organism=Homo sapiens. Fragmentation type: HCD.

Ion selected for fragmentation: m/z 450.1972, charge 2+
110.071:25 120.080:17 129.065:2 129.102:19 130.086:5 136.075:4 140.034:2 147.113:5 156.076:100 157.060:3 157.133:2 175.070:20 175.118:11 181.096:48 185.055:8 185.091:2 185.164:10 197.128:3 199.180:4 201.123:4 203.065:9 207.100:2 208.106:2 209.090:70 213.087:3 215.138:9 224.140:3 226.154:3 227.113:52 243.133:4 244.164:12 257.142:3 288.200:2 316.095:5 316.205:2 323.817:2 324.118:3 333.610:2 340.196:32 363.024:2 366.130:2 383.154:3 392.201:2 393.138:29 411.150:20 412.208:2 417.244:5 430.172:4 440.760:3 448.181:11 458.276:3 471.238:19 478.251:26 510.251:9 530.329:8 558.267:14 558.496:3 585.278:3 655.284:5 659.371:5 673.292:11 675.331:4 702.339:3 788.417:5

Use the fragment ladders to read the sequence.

In neutral form, the 2+ precursor at m/z 450.1972 has a mass of 898.380 Da.

y series, C-terminal residue first, counted from water plus a proton (19.018):
y1 156.076: +137.058 = H
y2 227.113: +71.037 = A
y3 340.196: +113.083 = L/I
y4 471.238: +131.042 = M
y5 558.267: +87.029 = S
MH+ minus the last y ion: 341.12 = unidentified residues

Combined: <gap 341.12>SMLAH. These steps give only the mass of each gap. Any L could be I.

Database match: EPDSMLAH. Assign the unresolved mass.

- EPD: calculated 341.122, observed 341.12
Its calculated mass is 898.385 Da, and the precursor gives 898.380.

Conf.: 99%
Fragment assignments: imm H = 110.071; y1 = 156.076; internal DS-28 = 175.070; internal DS-18 = 185.055; internal PD-28 = 185.091; internal DS = 203.065; b2-18 = 209.090; internal PD = 213.087; y2 = 227.113; b3-18 = 324.118; y3 = 340.196; b4-18 = 411.150; y4 = 471.238; y5 = 558.267; b6 = 673.292